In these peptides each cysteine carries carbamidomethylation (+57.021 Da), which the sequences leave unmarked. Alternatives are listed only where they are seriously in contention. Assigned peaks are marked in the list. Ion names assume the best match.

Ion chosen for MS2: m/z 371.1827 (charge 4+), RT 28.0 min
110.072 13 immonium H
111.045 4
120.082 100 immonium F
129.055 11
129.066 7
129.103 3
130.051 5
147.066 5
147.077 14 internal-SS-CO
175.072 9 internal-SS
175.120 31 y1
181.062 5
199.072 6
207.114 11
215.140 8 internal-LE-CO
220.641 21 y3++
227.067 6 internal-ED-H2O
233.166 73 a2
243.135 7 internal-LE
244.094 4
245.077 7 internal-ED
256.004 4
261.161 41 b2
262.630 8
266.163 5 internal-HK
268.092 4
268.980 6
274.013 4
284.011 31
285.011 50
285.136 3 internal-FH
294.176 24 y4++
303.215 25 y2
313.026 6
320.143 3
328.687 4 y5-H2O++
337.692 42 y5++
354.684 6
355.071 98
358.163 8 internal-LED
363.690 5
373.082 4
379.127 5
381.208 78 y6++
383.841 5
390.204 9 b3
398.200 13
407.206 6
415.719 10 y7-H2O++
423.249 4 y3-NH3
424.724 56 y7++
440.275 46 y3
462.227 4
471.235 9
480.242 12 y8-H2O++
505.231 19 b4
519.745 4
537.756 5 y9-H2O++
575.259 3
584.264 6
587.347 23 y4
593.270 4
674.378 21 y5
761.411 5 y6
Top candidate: FLEDESSSFHKR (confidence 99%)
Mods: none; Formula: C65H96N18O22; Theoretical neutral mass: 1480.6947 Da; Share of listed intensity explained: 67%; Taxon: Homo sapiens; Neutral mass: 1480.702 Da; Order taken from the database: F1-L2

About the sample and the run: Sample from Homo sapiens. The data were collected using HCD fragmentation.